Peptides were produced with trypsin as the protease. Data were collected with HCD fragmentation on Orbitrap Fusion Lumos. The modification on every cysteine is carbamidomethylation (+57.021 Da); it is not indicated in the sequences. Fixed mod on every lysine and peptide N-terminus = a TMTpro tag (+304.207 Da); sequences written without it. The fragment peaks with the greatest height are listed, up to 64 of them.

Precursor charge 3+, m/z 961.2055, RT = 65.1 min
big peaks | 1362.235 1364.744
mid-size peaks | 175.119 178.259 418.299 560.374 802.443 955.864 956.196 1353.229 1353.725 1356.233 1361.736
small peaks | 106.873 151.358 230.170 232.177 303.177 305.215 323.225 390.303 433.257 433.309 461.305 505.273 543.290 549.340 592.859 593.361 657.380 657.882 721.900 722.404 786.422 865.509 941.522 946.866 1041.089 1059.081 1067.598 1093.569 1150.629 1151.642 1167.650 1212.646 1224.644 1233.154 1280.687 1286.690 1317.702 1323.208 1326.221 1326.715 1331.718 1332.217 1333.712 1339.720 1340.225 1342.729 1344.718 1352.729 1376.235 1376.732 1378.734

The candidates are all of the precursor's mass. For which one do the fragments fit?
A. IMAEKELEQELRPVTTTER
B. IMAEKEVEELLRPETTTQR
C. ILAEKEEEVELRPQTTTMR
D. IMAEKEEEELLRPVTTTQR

Candidate D.

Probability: 99%
Annotated peaks:
m/z 175.119: y1
m/z 303.177: y2
m/z 305.215: whole tag
m/z 390.303: a1
m/z 418.299: b1
m/z 505.273: y4
m/z 549.340: b2
m/z 592.859: y10++
m/z 593.361: y10++ isotope
m/z 657.380: y11++
m/z 721.900: y12++
m/z 722.404: y12++ isotope
m/z 786.422: y13++
m/z 802.443: y7
m/z 941.522: y8-NH3